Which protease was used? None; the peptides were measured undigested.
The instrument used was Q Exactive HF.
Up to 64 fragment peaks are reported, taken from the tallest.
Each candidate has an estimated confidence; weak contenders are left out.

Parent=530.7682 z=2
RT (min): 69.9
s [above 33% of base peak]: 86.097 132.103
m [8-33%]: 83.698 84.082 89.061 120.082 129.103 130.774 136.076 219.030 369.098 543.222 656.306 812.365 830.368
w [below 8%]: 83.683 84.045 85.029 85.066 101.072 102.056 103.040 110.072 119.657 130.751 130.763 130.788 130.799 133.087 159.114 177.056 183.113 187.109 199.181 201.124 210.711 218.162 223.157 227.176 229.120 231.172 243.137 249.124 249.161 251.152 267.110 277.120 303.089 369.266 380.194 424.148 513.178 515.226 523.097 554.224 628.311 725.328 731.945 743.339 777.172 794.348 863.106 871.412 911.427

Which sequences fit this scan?
  FEEHISSVL (98%)

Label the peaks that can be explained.
86.097,imm(L/I)
132.103,y(1)+
812.365,b(7)-H2O+
656.306,b(5)+
120.082,imm(F)
830.368,b(7)+
543.222,b(4)+
743.339,b(6)+
911.427,b(8)-H2O+
628.311,a(5)+
231.172,y(2)+
110.072,imm(H)
84.045,imm(E-H2O)
515.226,a(4)+
251.152,int(HI)
102.056,imm(E)
201.124,int(IS)
187.109,int(SV)
159.114,int(SV-CO)
249.124,a(2)+
725.328,b(6)-H2O+
380.194,int(EHI)
183.113,int(IS-H2O)
223.157,int(HI-CO)
267.110,int(EH)
277.120,b(2)+

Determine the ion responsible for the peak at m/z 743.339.
The peak at m/z 743.339 is assigned to b(6)+, which represents the first 6 residues (FEEHIS), charge 1+.